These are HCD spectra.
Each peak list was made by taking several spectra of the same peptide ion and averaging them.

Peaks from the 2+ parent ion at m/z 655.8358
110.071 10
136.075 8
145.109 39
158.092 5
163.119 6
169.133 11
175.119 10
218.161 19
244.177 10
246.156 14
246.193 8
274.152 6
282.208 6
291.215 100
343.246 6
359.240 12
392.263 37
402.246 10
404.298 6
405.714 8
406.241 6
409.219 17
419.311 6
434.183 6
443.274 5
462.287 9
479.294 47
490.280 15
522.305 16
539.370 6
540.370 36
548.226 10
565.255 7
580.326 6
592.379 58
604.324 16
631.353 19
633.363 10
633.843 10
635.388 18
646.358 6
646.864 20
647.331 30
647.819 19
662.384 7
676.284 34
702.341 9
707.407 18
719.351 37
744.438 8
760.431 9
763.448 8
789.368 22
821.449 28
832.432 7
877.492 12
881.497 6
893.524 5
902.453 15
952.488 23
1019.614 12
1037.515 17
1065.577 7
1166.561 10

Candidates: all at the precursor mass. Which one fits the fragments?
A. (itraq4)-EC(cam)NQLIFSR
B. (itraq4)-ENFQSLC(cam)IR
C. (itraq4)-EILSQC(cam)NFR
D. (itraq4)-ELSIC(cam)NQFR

A, i.e. (itraq4)-EC(cam)NQLIFSR.

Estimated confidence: confident
Assignments:
175.119,y_1 +R
409.219,y_3 +FS
522.305,y_4 +I
635.388,y_5 +L
763.448,y_6 +Q
877.492,y_7 +N
1037.515,y_8 +C(cam)
274.152,b_1 +(itraq4)-E
434.183,b_2 +C(cam)
548.226,b_3 +N
676.284,b_4 +Q
789.368,b_5 +L
902.453,b_6 +I
158.092,y_1-NH3
246.156,a_1
145.109,intact tag